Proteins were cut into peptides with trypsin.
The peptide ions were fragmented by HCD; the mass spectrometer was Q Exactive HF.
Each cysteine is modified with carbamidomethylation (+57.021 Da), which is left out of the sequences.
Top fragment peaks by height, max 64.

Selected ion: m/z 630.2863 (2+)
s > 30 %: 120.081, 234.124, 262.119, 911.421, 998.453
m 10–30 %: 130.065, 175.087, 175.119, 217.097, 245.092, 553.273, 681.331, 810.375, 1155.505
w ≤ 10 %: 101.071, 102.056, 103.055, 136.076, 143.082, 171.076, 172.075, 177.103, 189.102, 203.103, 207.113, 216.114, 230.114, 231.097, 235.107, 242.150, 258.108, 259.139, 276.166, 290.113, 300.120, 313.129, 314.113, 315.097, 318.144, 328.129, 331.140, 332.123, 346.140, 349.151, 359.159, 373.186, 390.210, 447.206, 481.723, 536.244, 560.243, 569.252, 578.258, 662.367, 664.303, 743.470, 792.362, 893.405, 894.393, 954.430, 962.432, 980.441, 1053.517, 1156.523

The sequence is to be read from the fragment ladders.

The precursor sits at m/z 630.2863 with charge 2+, so the neutral mass is 1258.558 Da.

Take water plus a proton (19.018) as the start and read the y series from the C-terminus:
y1 175.119: +156.101 = R
y2 276.166: +101.047 = T
y3 390.210: +114.044 = N
y4 553.273: +163.063 = Y
y5 681.331: +128.058 = Q
y6 810.375: +129.044 = E
y7 911.421: +101.046 = T
y8 998.453: +87.032 = S
Taking the last y ion from MH+ leaves 261.11 = a mass that would fit F + N

b ions in order from the N-terminus, measured from a proton (1.007):
b2 262.119: +261.112 = a mass that would fit F + N
b3 349.151: +87.032 = S

The steps fix <261.112>STEQYNTR, where a mass stands for residues that they leave open.

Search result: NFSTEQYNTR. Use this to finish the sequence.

NF accounts for the 261.112 gap (calc. 261.111).
Total: 1258.558 Da calculated, 1258.558 Da from the precursor.

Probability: 0.99
Matched peaks: y1 (175.119) | y2 (276.166) | y3 (390.210) | y4 (553.273) | y5 (681.331) | y6 (810.375) | y7 (911.421) | y8 (998.453) | b2 (262.119) | b3 (349.151) | y2-NH3 (259.139) | y3-NH3 (373.186) | y4-NH3 (536.244) | y5-NH3 (664.303) | y6-H2O (792.362) | y7-H2O (893.405) | y7-NH3 (894.393) | y7-H2O^2 (447.206) | y8-H2O (980.441) | b2-NH3 (245.092) | b3-H2O (331.140) | b3-NH3 (332.123) | a2 (234.124) | internal TE-CO (203.103) | internal FS-CO (207.113) | internal FS-H2O (217.097) | internal EQ-CO (230.114) | internal TE (231.097) | internal FS (235.107) | internal EQ (258.108) | internal TEQ (359.159) | imm. Q (101.071) | imm. E (102.056) | imm. F (120.081) | imm. Y (136.076)